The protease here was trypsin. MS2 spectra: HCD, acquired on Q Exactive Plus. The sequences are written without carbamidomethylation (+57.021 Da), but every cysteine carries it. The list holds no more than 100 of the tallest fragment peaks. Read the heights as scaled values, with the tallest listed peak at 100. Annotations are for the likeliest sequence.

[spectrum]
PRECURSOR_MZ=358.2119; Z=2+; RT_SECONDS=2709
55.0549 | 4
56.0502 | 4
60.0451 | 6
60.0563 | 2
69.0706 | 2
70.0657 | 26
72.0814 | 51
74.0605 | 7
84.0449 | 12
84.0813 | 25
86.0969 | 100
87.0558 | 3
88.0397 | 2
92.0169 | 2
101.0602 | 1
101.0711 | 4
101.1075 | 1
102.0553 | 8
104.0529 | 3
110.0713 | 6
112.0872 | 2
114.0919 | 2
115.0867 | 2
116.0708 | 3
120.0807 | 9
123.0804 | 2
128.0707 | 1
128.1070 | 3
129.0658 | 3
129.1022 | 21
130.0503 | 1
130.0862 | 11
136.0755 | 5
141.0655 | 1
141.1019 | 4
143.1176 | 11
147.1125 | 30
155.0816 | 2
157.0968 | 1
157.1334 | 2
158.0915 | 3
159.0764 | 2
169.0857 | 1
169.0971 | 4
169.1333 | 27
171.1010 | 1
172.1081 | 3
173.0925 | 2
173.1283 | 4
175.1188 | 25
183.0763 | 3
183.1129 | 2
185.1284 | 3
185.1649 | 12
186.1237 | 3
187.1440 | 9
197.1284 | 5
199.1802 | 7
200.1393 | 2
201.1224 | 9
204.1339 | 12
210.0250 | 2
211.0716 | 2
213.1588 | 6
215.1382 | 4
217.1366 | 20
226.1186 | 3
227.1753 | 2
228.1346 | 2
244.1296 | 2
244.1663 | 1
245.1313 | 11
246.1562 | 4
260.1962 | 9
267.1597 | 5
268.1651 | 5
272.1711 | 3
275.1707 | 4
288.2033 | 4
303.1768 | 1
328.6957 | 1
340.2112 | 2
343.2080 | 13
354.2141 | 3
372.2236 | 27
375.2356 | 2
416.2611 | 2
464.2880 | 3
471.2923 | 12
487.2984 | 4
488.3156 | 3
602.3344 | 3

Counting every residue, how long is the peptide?
A total of 7 residues.

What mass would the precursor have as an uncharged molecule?
714.409 Da [(m/z − 1.00728) × 2].

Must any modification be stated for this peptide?
No.

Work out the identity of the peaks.
y1+ (147.1125); y2+ (204.1339); y3+ (275.1707); y4+ (372.2236); y5+ (471.2923); y6+ (602.3344); b2+ (245.1313); y1-H2O+ (129.1022); y1-NH3+ (130.0862); y2-H2O+ (186.1237); y4-H2O+ (354.2141); a2+ (217.1366); AG-CO internal (101.0711); AG internal (129.0658); PA-CO internal (141.1019); PA internal (169.0971); VP-CO internal (169.1333); VP internal (197.1284); PAG internal (226.1186); VPA internal (268.1651); Imm-P (70.0657); Imm-V (72.0814); Imm-K-NH3 (84.0813); Imm-L/I (86.0969); Imm-K (101.1075); Imm-M (104.0529)

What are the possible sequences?
LMVPAGK
Confidence in the match: near certain, 99%

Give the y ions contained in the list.
y1, y2, y3, y4, y5 and y6.